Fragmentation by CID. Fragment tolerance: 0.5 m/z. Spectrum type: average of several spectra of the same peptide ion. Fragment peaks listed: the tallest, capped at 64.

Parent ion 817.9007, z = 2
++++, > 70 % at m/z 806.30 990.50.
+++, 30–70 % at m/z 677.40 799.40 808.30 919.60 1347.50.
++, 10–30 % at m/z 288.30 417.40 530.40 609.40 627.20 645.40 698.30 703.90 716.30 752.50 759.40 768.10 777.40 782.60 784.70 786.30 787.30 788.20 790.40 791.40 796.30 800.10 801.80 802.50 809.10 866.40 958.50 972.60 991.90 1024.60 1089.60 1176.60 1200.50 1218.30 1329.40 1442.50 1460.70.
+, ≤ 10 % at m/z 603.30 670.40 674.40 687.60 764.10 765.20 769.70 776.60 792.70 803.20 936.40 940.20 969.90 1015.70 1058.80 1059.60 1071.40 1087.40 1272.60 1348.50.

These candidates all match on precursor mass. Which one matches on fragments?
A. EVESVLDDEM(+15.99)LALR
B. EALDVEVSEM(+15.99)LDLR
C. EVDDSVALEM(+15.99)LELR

C
For the b and y ions, the match counts are 4 for A, 5 for B and 16 for C.

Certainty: 99%
Peaks accounted for:
y2 288.30
y3 417.40
y4 530.40
b6-H2O 627.20
b6 645.40
y5 677.40
b7-H2O 698.30
y12²⁺ 703.90
b7 716.30
y6 806.30
y7 919.60
b9 958.50
y8-H2O 972.60
y8 990.50
b10-H2O 1087.40
y9 1089.60
y10 1176.60
b11-H2O 1200.50
b12 1347.50
b12 iso1 1348.50
b13 1460.70